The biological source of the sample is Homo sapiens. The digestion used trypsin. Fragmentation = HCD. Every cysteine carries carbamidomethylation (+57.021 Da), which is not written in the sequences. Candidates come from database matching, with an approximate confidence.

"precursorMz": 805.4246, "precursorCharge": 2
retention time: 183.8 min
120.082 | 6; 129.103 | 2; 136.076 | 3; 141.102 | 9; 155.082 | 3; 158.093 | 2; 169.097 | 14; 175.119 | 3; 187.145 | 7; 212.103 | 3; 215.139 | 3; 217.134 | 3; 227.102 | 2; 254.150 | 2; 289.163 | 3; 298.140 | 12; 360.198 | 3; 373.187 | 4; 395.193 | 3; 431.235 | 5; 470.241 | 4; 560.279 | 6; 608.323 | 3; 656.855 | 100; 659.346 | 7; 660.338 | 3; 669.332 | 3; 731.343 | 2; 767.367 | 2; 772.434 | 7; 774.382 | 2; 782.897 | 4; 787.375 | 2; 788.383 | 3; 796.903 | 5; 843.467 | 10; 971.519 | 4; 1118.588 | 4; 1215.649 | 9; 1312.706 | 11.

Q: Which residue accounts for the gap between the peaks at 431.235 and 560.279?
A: Gap 129.044: glutamate (E), residue mass 129.043.

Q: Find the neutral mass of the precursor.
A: 1608.835 Da, found by subtracting 1.00728 from the m/z and multiplying the difference by 2.

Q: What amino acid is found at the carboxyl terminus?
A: R (arginine).

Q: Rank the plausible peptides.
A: PAEPPFQALVEAAGGR
Est. probability: 99%

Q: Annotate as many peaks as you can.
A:
| m/z | ion |
|---|---|
| 120.082 | F immonium |
| 141.102 | a2 |
| 158.093 | y1-NH3 |
| 169.097 | b2 |
| 175.119 | y1 |
| 227.102 | EP internal |
| 289.163 | y3 |
| 298.140 | b3 |
| 360.198 | y4 |
| 373.187 | PFQ internal |
| 395.193 | b4 |
| 431.235 | y5 |
| 470.241 | PPFQ internal |
| 560.279 | y6 |
| 608.323 | y12++ |
| 656.855 | y13++ |
| 659.346 | y7 |
| 767.367 | b7 |
| 772.434 | y8 |
| 796.903 | precursor-NH3++ |
| 843.467 | y9 |
| 971.519 | y10 |
| 1118.588 | y11 |
| 1215.649 | y12 |
| 1312.706 | y13 |

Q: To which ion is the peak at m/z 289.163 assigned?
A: Ion: y3. m/z: 289.163. Corresponds to the last 3 residues (GGR), charge 1+.